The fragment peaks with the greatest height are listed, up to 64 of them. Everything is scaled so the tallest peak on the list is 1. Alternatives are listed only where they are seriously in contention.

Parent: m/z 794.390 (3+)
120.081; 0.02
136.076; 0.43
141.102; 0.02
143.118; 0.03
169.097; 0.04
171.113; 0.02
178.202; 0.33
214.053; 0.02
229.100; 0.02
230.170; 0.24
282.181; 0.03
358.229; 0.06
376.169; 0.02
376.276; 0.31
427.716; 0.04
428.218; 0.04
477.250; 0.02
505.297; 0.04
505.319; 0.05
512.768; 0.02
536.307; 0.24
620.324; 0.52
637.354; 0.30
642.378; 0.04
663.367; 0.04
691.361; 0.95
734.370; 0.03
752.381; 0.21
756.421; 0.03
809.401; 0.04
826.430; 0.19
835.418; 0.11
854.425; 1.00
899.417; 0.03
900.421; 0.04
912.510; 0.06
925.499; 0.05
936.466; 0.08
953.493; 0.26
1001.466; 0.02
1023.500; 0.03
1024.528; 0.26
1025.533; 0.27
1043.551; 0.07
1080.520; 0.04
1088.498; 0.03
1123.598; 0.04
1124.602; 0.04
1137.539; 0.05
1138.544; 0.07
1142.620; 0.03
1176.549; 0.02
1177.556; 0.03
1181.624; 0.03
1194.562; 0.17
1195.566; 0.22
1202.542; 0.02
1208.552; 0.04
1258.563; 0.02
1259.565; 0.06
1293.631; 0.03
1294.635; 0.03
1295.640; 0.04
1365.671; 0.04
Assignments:
mz,ion
376.276,y1
536.307,y2
637.354,y3
752.381,y4
899.417,y5
1258.563,y10
358.229,b2
505.297,b3
620.324,b4
691.361,b5
854.425,b6
953.493,b7
1024.528,b8
1123.598,b9
734.370,y4-H2O
835.418,y5-CH4SO
936.466,y6-CH4SO
1023.500,y7-CH4SO
1080.520,y8-CH4SO
1137.539,y9-CH4SO
1194.562,y10-CH4SO
1293.631,y11-CH4SO
663.367,a5
826.430,a6
925.499,a7
143.118,int VA-CO
171.113,int VA
120.081,Imm-F
136.076,Imm-Y
230.170,cleaved tag
1025.533,b8 iso1
1124.602,b9 iso1
1138.544,y9-CH4SO iso1
1195.566,y10-CH4SO iso1
1294.635,y11-CH4SO iso1
1295.640,y11-CH4SO iso2
Sequence: (+229.16)-GAFDAYVAVGGGSTM(+15.99)DTC(+57.02)K(+229.16) (confidence 99%)
Mods: a TMT 6/10/11-plex tag on the N-terminus, oxidation on M15, carbamidomethylation on C18 and a TMT 6/10/11-plex tag on K19; Bonds covered: 13 of 18; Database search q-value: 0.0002; Organism: Mus musculus; Observed mass: 2380.148 Da

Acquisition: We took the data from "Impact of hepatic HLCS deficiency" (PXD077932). Material from Mus musculus was analysed. Conditions of this sample: run type: fraction series; material: liver; genotype: Hlcs floxed; time: 24 h fasted; tmt mix: eGFP-injected control and iCre-injected Hlcs liver knockout; fraction: 4. The enzyme used for digestion was trypsin. Acquired on Orbitrap Fusion Lumos with HCD.